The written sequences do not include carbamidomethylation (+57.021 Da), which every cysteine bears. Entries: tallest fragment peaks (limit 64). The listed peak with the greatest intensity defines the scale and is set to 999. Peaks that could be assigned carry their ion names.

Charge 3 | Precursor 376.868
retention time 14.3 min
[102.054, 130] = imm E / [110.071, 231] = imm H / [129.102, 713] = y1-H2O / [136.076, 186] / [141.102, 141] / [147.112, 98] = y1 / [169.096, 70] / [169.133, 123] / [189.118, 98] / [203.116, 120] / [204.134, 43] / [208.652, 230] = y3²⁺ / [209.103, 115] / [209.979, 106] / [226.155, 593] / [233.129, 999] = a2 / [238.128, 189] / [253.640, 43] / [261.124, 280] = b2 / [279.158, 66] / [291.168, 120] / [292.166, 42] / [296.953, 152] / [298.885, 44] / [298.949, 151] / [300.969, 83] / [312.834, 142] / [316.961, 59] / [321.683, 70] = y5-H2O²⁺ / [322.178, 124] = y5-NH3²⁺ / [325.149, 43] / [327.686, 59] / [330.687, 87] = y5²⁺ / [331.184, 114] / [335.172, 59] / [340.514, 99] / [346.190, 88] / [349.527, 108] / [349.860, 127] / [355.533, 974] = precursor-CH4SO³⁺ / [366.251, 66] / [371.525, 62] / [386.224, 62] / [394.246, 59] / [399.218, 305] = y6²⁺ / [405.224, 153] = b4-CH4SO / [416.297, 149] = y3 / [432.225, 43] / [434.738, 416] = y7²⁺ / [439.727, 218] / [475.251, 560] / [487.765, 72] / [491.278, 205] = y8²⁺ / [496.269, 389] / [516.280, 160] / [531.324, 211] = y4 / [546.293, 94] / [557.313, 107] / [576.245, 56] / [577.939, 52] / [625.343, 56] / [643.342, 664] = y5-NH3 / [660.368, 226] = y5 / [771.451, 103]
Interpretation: M[Oxidation]LAHEDLRK - 90%
PTMs: oxidation on M1
Formula: C47H81N15O15S
Calculated mass: 1127.5757 Da
Explained intensity: 53%
Order not fixed by the main ion series: L7-R8

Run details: The sample was taken from Homo sapiens. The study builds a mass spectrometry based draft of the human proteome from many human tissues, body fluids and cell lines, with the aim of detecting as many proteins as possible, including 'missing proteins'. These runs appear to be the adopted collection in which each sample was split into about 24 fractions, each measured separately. The enzyme used for digestion was trypsin. These are HCD spectra.